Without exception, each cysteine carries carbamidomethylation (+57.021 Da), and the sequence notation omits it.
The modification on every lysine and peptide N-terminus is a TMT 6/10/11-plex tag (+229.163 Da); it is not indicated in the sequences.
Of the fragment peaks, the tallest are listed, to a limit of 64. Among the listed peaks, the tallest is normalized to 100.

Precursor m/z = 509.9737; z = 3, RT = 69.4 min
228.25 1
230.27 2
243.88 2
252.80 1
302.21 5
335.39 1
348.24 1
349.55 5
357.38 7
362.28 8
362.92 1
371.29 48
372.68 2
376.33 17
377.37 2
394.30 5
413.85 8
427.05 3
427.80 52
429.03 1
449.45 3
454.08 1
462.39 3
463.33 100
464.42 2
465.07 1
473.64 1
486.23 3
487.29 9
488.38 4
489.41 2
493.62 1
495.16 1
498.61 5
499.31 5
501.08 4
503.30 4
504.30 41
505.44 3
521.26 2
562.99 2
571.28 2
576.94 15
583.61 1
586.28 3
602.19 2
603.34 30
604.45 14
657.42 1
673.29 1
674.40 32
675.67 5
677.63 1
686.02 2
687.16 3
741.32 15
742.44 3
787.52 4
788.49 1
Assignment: CITHLAVQK 0.99
Modifications: only the fixed ones
Monoisotopic mass: 1526.9009 Da
Precursor mass error: -1.0 ppm
Intensity explained: 62%
From protein: Uncharacterized protein (PAPYR_7483, A0ABQ8UD57)
Location: 539-547
Organism: Paratrimastix pyriformis
Observed mass: 1526.899 Da
Residues the ladder does not order: C1-I2, T3-H4
Interpreted peaks: {"302.21": "y3^2", "362.28": "b4-18^2 or a1", "371.29": "b4^2", "376.33": "y1", "377.37": "y1 iso1", "394.30": "y5^2", "427.80": "b5^2", "487.29": "y2-17", "488.38": "y2-17 iso1", "503.30": "b2", "504.30": "y2", "505.44": "y2 iso1", "576.94": "b8^2", "603.34": "y3", "604.45": "y3 iso1", "674.40": "y4", "741.32": "b4", "742.44": "b4 iso1", "787.52": "y5", "788.49": "y5 iso1"}

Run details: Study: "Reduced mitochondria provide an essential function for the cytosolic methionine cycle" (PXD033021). Sample: Paratrimastix pyriformis. Conditions of this sample: material: cells; tmt channels: differential centrifugation subcellular fractions (LOPIT). Digestion of the proteins employed trypsin. The fragmentation method was CID, and the measurements were made on Orbitrap Fusion. The fragment scans are low resolution (about ±0.5 m/z).